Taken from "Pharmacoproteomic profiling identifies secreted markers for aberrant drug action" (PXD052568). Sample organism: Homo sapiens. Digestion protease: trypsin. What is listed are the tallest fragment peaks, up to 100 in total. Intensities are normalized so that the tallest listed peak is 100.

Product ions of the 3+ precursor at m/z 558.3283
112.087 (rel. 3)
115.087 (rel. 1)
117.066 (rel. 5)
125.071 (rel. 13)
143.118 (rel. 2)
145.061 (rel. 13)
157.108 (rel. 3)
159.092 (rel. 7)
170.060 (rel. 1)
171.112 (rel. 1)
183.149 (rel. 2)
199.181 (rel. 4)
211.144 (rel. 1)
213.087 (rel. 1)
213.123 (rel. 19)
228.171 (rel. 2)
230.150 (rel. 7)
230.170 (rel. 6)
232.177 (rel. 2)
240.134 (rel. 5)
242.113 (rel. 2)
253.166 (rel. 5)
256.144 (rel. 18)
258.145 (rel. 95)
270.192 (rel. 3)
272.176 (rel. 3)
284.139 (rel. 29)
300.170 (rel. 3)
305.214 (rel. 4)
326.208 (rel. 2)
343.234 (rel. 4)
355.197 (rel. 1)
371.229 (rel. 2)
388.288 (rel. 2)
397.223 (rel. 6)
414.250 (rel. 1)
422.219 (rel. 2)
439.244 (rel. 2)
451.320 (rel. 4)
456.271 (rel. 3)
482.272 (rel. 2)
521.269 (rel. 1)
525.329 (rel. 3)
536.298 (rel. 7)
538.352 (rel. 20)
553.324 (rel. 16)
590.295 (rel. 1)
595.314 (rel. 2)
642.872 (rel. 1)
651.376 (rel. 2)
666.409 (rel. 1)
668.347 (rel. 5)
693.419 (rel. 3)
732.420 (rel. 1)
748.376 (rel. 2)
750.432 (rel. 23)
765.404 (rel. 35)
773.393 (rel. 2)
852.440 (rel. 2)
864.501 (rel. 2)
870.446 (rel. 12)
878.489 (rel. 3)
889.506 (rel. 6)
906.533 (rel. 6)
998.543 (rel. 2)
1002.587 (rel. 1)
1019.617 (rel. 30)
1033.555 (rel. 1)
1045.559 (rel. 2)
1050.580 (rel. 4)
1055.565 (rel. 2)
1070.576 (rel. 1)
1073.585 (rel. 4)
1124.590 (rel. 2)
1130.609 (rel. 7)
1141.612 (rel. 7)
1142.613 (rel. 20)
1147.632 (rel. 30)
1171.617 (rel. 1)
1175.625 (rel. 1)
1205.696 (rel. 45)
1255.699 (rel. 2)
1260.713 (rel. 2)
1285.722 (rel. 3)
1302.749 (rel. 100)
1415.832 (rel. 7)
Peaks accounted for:
112.087  imm R-NH3
117.066  a2
143.118  internal GL-CO
145.061  b2
159.092  imm W
171.112  internal GL
183.149  internal LP-CO
211.144  internal LP
213.087  internal PD
230.150  a3
240.134  b3-H2O
256.144  internal PW-CO
258.145  b3
270.192  internal LR
272.176  internal WL-CO
284.139  internal PW
300.170  internal WL
305.214  tag ion
343.234  a4
371.229  b4
397.223  internal LPW
451.320  y1
456.271  internal WLR
482.272  internal LRPD
538.352  y2
553.324  internal PWLR
642.872  y8-H2O++
732.420  y4-H2O
750.432  y4
765.404  internal PWLRPD
889.506  y5-NH3
906.533  y5
1002.587  b9-H2O
1019.617  y6
1205.696  y7
1285.722  y8-NH3
1302.749  y8
1415.832  y9
Suggested sequence: SGLLPWLRPDSK[+304.2071] - confident, 99%
Modified residues: a TMTpro tag on K12; Molecular formula: C71[13C]7H126N18[15N]2O20; Monoisotopic mass: 1671.9633 Da; Precursor error: -0.1 ppm; Intensity explained: 71%; Bond coverage: 9 of 11; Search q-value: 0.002; Source protein: S-adenosylmethionine synthase isoform type-1 (MAT1A, Q00266); Protein's organism: Homo sapiens